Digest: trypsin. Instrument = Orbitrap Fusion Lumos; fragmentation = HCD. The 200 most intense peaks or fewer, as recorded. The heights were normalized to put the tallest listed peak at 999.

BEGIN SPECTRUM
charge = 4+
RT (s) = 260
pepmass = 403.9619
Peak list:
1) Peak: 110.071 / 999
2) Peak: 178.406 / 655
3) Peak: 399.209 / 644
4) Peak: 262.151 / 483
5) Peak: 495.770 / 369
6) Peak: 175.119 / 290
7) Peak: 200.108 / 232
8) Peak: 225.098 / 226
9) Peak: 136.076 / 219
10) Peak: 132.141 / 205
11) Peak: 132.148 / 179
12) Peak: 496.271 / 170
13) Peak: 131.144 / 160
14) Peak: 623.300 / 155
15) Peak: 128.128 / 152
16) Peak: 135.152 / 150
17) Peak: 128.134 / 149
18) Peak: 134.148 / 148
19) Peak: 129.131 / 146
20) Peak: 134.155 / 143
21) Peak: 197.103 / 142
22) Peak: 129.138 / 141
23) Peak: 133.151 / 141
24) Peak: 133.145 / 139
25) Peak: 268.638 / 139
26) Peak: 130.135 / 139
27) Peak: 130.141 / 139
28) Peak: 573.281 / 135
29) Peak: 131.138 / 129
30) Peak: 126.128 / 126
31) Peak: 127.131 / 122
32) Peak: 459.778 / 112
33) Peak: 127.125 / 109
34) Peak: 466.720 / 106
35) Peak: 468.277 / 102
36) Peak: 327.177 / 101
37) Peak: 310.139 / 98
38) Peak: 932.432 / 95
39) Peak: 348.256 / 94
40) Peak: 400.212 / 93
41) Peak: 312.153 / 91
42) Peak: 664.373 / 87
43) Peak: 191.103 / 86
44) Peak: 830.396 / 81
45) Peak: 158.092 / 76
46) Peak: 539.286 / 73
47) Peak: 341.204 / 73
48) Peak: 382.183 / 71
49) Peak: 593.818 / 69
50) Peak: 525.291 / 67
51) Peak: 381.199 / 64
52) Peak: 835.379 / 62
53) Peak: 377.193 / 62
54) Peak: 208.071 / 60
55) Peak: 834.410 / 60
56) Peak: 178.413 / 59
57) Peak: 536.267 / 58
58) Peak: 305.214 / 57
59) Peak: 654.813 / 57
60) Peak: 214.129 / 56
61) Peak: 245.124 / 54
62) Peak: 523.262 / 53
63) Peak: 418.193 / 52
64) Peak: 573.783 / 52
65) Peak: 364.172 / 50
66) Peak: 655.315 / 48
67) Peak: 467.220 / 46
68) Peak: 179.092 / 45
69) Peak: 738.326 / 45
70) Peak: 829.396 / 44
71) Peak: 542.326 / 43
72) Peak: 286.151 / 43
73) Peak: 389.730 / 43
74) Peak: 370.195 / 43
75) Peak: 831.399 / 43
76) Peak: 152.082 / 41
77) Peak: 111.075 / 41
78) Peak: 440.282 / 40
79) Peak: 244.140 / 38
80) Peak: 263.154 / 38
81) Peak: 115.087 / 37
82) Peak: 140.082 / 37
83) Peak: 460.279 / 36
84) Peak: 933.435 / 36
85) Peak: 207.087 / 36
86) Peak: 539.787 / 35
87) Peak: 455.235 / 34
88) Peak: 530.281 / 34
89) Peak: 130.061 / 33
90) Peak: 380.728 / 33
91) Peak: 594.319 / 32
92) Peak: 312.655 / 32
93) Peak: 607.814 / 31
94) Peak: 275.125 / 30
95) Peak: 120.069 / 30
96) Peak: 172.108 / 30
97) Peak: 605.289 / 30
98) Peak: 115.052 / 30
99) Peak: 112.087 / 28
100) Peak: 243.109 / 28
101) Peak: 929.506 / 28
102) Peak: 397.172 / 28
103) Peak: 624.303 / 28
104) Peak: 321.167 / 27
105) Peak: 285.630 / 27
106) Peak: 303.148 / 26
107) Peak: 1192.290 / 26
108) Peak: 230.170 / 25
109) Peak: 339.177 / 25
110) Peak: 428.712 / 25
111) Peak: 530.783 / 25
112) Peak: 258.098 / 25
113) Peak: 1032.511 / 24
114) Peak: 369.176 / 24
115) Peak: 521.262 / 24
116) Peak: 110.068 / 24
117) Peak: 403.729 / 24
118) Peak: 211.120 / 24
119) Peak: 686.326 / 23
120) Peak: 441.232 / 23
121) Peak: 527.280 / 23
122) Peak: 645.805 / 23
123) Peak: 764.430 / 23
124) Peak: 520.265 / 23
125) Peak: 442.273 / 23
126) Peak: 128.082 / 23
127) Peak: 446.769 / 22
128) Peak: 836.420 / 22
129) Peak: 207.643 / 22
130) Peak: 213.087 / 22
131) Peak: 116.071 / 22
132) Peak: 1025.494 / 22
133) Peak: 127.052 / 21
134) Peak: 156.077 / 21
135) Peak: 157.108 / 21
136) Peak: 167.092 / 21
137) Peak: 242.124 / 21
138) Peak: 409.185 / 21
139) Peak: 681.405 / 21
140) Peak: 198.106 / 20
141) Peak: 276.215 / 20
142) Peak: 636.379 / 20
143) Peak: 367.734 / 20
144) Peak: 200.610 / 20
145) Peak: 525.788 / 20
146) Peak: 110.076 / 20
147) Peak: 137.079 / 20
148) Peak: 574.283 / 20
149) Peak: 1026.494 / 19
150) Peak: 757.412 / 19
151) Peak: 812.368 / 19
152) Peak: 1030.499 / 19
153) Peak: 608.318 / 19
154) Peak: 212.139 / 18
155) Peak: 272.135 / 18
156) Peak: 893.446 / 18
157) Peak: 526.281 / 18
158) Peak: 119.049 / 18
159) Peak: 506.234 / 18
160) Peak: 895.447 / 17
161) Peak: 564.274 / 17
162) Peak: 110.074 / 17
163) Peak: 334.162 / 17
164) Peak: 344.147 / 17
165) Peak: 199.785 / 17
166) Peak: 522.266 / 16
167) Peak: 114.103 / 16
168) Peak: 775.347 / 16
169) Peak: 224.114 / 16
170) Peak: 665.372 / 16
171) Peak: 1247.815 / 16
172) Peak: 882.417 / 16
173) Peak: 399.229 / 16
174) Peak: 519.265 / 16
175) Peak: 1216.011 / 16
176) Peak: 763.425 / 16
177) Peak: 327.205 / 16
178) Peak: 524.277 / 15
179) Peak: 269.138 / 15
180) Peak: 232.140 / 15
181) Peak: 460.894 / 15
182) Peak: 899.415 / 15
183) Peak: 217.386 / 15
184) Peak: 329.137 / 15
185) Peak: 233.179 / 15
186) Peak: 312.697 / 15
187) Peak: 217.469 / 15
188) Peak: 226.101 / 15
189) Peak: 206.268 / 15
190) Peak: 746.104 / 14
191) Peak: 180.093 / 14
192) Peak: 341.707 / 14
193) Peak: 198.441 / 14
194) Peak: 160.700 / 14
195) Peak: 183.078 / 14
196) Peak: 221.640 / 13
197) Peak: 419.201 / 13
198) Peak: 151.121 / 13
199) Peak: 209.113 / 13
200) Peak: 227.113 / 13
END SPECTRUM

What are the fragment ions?
110.071 (immonium H), 111.075 (immonium H isotope), 112.087 (immonium R-NH3), 126.128 (tag reporter), 127.125 (tag reporter), 127.131 (tag reporter), 128.128 (tag reporter), 128.134 (tag reporter), 129.131 (tag reporter), 129.138 (tag reporter), 130.135 (tag reporter), 130.141 (tag reporter), 131.138 (tag reporter), 131.144 (tag reporter), 132.141 (tag reporter), 132.148 (tag reporter), 133.145 (tag reporter), 133.151 (tag reporter), 134.148 (tag reporter), 134.155 (tag reporter), 135.152 (tag reporter), 136.076 (immonium Y), 137.079 (immonium Y isotope), 157.108 (y1-H2O), 158.092 (y1-NH3), 175.119 (y1), 191.103 (y3-H2O++), 197.103 (int. SH-CO), 198.106 (int. SH-CO isotope), 200.108 (y3++), 200.610 (y3++ isotope), 207.087 (int. SH-H2O), 213.087 (int. PD), 214.129 (int. GR), 225.098 (int. SH), 226.101 (int. SH isotope), 244.140 (y2-H2O), 245.124 (y2-NH3), 262.151 (y2), 263.154 (y2 isotope), 268.638 (y4++), 269.138 (y4++ isotope), 275.125 (int. HH), 303.148 (y5-H2O++), 305.214 (cleaved tag), 310.139 (int. PPD), 312.153 (y5++), 312.655 (y5++ isotope), 341.204 (b3++), 341.707 (b3++ isotope), 380.728 (b4-H2O++), 381.199 (y3-H2O), 382.183 (y3-NH3), 389.730 (b4++), 397.172 (int. PPDS), 399.209 (y3), 400.212 (y3 isotope), 409.185 (y7-H2O++), 418.193 (y7++), 440.282 (a1), 466.720 (y8++), 467.220 (y8++ isotope), 468.277 (b1), 495.770 (b6++), 496.271 (b6++ isotope), 530.281 (b7-H2O++), 530.783 (b7-H2O++ isotope), 536.267 (y4), 539.286 (b7++), 539.787 (b7++ isotope), 564.274 (y10-H2O++), 573.281 (y10++), 573.783 (y10++ isotope), 574.283 (y10++ 2nd isotope), 605.289 (y5-H2O), 607.814 (b8++), 608.318 (b8++ isotope), 623.300 (y5), 624.303 (y5 isotope), 664.373 (b3-NH3), 665.372 (b3-NH3 isotope), 681.405 (b3), 738.326 (y6), 835.379 (y7), 932.432 (y8), 933.435 (y8 isotope)

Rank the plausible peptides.
[TMTpro]-YGRPPDSHHSR (very high)

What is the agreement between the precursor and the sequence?
We calculate m/z 403.9620, so the error is -0.4 ppm.